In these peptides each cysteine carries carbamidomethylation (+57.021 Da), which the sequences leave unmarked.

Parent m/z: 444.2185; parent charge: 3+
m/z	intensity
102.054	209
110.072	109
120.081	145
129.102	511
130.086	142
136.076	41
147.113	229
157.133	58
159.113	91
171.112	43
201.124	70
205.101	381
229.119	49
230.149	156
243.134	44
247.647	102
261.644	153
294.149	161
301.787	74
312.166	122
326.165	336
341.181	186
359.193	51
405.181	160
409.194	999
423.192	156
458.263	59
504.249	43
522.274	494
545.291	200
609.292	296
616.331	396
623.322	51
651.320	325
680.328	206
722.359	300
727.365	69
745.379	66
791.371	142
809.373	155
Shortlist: {"RHDLEASVEM(+15.99)K": 0.99}
Mods: oxidation on M10; Calculated monoisotopic mass: 1329.6347 Da; Cleavages seen: 7 of 10; Taxon: Sordaria macrospora; Observed mass: 1329.634 Da
Interpreted peaks: 147.113 [y1+], 294.149 [y2+], 423.192 [y3+], 609.292 [y5+], 680.328 [y6+], 809.373 [y7+], 409.194 [b3+], 205.101 [b3++], 522.274 [b4+], 261.644 [b4++], 651.320 [b5+], 326.165 [b5++], 722.359 [b6+], 129.102 [y1-H2O+], 130.086 [y1-NH3+], 230.149 [y2-CH4SO+], 359.193 [y3-CH4SO+], 405.181 [y3-H2O+], 458.263 [y4-CH4SO+], 504.249 [y4-H2O+], 545.291 [y5-CH4SO+], 616.331 [y6-CH4SO+], 201.124 [DL-CO internal], 229.119 [DL internal], 243.134 [LE internal], 102.054 [imm. E], 110.072 [imm. H]

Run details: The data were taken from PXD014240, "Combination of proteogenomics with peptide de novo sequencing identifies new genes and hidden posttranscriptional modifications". The sample was taken from Sordaria macrospora. The sample: strain: R19027 (wild type); genotype: wild type; genome: PRJNA391581; material: mycelium; time: 7 days; medium: BMM liquid medium; method: trypsin digestion, pH 8. The enzyme used for digestion was trypsin.